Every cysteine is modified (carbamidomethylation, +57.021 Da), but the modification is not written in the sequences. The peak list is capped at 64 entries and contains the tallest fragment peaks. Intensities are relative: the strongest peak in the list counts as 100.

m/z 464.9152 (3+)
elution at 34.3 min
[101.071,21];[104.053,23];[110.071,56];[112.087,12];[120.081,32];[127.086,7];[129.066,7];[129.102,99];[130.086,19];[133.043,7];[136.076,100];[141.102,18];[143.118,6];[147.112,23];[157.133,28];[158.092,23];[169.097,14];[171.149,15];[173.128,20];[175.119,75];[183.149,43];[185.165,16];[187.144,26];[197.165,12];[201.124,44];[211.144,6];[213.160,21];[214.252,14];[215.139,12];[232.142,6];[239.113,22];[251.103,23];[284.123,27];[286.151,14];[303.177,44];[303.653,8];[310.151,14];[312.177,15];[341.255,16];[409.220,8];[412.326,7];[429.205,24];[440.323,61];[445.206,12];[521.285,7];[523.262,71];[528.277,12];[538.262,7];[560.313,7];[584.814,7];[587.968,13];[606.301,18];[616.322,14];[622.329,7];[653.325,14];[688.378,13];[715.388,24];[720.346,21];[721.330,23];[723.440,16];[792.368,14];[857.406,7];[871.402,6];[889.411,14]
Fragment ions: y1 +R = 175.12; y3 +GA = 303.18; y5 +GY = 523.26; b3 +KLV = 341.26; b4 +V = 440.32; b7 +PAD = 723.44; y1-NH3 = 158.09; y3-NH3 = 286.15; y6-CH4SO = 606.30; y7-CH4SO = 721.33; y8-CH4SO = 792.37; y9-CH4SO = 889.41; a4 = 412.33; PAD internal = 284.12; Imm-M = 104.05; Imm-R-NH3 = 112.09; Imm-Y = 136.08
Rank 1: KLVVPADM[+15.9949]GYGAR (firm, 99%)
Elemental formula: C61H101N17O18S
Precursor mass error: +0.5 ppm
Bond coverage: 6 of 12
Protein: peptidylprolyl isomerase (DPMN_095461, A0A9D4L7M0)

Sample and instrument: Biological source: Dreissena polymorpha. The protease used was trypsin. Recorded on Q Exactive HF.